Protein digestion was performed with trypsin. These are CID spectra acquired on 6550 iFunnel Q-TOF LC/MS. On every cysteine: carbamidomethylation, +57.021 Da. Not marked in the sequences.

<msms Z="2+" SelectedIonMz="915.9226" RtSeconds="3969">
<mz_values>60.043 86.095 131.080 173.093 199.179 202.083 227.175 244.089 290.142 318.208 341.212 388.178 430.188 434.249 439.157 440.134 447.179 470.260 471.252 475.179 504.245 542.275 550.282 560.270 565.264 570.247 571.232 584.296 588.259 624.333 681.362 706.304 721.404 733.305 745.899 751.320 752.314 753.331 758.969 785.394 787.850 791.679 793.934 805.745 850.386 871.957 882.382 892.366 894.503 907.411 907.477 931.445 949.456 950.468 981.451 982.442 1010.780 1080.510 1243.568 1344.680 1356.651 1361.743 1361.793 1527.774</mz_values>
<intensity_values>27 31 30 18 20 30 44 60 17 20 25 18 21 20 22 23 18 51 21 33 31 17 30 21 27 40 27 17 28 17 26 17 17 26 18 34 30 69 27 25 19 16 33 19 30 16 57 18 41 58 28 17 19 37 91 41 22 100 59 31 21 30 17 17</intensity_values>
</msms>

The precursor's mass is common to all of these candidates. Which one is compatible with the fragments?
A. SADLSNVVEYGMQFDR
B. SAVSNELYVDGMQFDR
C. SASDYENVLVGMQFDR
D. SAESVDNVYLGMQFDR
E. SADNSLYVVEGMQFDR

It is E, SADNSLYVVEGMQFDR.

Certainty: 0.99
Ion assignments:
  290.142 y2
  565.264 y4
  753.331 y6
  882.382 y7
  981.451 y8
  1080.510 y9
  1243.568 y10
  1356.651 y11
  475.179 b5
  588.259 b6
  751.320 b7
  850.386 b8
  949.456 b9
  570.247 b6-H2O
  571.232 b6-NH3
  733.305 b7-H2O
  931.445 b9-H2O
  131.080 a2
  447.179 a5
  907.411 parent-NH3^2
  430.188 int(DNSL)
  60.043 immonium S
  86.095 immonium L/I